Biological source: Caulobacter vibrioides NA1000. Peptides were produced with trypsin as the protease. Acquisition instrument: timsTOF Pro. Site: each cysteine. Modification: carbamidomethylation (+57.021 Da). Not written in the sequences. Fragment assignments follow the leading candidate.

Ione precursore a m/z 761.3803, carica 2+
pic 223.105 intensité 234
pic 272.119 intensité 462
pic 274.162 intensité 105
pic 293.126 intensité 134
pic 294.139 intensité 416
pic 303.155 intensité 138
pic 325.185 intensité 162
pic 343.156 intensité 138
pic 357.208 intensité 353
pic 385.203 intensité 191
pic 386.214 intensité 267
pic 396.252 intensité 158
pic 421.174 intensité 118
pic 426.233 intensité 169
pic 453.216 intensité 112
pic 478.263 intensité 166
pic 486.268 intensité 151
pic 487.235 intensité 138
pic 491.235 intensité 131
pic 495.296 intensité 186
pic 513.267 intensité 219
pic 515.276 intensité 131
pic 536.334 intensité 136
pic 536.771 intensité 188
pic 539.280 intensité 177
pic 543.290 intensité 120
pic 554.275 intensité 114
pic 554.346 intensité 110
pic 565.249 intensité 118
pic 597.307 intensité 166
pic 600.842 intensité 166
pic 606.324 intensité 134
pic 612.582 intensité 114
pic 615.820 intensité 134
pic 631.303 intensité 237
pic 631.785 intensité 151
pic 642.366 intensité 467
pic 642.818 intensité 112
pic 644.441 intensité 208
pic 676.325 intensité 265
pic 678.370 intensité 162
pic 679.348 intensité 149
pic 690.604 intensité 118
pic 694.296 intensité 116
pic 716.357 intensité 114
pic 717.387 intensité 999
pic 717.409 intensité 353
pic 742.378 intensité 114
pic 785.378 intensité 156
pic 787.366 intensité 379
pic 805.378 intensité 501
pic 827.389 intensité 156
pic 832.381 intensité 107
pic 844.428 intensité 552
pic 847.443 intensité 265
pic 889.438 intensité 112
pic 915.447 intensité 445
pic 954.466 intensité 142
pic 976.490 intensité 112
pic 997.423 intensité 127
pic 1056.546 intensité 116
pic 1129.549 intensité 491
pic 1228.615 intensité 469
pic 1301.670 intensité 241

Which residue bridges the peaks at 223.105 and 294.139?
The residue mass of alanine (A) is 71.037, which matches the gap of 71.034.

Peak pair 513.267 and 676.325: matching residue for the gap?
Observed 163.058, residue mass 163.063, matched to tyrosine (Y).

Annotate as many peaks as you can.
223.105 -> y2 | 272.119 -> b3 | 294.139 -> y3 | 325.185 -> int(PLN) | 357.208 -> a4 | 385.203 -> b4 | 513.267 -> b6 | 676.325 -> b7 | 717.387 -> y7 | 787.366 -> b8-H2O | 805.378 -> b8 | 1129.549 -> b11 | 1228.615 -> b12

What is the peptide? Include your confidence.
{"GVDIGAYEPLNVAFG": "very strong"}

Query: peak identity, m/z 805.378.
m/z 805.378 = b8; the first 8 residues (GVDIGAYE), charge 1+.

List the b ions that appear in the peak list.
b3, b4, b6, b7, b8, b11 and b12.

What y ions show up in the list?
y2, y3 and y7.

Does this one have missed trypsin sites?
No site was missed.